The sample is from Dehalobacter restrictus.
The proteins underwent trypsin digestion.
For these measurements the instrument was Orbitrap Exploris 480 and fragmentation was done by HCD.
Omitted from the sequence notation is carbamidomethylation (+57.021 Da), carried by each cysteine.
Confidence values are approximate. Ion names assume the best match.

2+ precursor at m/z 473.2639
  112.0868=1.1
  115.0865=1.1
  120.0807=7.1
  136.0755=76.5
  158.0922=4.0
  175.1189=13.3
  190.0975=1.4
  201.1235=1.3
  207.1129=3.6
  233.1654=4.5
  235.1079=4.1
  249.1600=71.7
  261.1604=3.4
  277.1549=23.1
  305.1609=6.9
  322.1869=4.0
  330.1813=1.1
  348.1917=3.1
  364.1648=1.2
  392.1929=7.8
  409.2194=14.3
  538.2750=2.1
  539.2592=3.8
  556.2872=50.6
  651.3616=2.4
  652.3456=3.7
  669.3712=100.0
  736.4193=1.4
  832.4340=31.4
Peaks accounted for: 175.1189 y1 | 322.1869 y2 | 409.2194 y3 | 556.2872 y4 | 669.3712 y5 | 832.4340 y6 | 277.1549 b2 | 158.0922 y1-NH3 | 305.1609 y2-NH3 | 392.1929 y3-NH3 | 538.2750 y4-H2O | 539.2592 y4-NH3 | 651.3616 y5-H2O | 652.3456 y5-NH3 | 249.1600 a2 | 207.1129 internal-FS-CO | 233.1654 internal-LF-CO | 235.1079 internal-FS | 261.1604 internal-LF | 330.1813 internal-LFS-H2O | 348.1917 internal-LFS | 112.0868 imm R-NH3 | 120.0807 imm F | 136.0755 imm Y
Leading candidate: LYLFSFR
How sure: 0.99
Competing matches: nothing close
Mods: none | Formula: C48H68N10O10 | Monoisotopic mass: 944.5120 Da | Precursor mass error: +1.3 ppm | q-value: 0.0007 | Protein match: NADPH-dependent 7-cyano-7-deazaguanine reductase (queF, A0A857DFD1) | Protein positions: 82-88 | Measured neutral mass: 944.513 Da